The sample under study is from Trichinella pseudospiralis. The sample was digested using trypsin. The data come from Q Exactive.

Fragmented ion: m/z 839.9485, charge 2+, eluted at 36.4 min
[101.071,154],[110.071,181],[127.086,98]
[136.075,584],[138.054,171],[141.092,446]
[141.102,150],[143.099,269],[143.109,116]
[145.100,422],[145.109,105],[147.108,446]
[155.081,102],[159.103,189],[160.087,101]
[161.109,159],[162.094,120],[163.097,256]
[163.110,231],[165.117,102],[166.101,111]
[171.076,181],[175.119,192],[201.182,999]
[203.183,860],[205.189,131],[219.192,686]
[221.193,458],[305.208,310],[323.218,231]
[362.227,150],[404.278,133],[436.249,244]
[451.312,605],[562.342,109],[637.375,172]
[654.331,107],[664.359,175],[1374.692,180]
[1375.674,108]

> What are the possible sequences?
[iTRAQ8plex]-MLDTNYGEK[iTRAQ8plex] [95%]

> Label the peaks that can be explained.
451.312 -> y1, 637.375 -> y3, 436.249 -> b1, 664.359 -> b3, 562.342 -> y2-H2O, 136.075 -> imm Y